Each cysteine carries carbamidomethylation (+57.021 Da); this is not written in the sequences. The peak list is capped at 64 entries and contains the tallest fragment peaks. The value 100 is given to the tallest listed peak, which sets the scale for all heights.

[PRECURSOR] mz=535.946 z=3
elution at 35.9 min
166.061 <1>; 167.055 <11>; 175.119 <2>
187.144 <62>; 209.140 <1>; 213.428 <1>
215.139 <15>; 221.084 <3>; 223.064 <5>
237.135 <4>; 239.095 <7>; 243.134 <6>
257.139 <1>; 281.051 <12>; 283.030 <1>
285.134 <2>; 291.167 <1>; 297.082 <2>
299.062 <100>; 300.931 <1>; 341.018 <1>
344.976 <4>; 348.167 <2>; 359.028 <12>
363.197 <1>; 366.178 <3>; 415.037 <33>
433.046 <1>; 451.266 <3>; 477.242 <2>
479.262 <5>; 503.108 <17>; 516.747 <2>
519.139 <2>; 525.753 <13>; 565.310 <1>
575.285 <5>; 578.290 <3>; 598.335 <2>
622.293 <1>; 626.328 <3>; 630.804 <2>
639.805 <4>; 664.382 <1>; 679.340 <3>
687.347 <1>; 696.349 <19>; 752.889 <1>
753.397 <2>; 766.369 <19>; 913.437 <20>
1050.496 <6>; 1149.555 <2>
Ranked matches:
- TLLEVHFSTTNTSR (firm, 99%)
Theoretical neutral mass: 1604.8158 Da | Explained intensity: 48% | Backbone bonds with an ion: 12 of 13 | Measured neutral mass: 1604.816 Da | Order taken from the database: T12-S13
Marked peaks: 175.119 (y1+), 363.197 (y3+), 477.242 (y4+), 578.290 (y5+), 679.340 (y6+), 766.369 (y7+), 913.437 (y8+), 1050.496 (y9+), 525.753 (y9++), 1149.555 (y10+), 575.285 (y10++), 639.805 (y11++), 696.349 (y12++), 752.889 (y13++), 215.139 (b2+), 516.747 (y9-H2O++), 630.804 (y11-H2O++), 687.347 (y12-H2O++), 187.144 (a2+), 209.140 (internal VH-CO), 237.135 (internal VH), 243.134 (internal LE), 257.139 (internal HF-CO), 285.134 (internal HF), 348.167 (internal EVH-H2O), 366.178 (internal EVH), 479.262 (internal LEVH), 753.397 (y13++ iso1)

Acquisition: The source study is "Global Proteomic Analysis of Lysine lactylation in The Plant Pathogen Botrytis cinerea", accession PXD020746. Experimental condition: organism: Botrytis cinerea; strain: B05.10; material: mycelium; genotype: wild type; medium: YEPD; extract: anti-lactyllysine enriched tryptic peptides. Proteins were cut into peptides with trypsin. The fragmentation method was HCD, and the measurements were made on Q Exactive HF.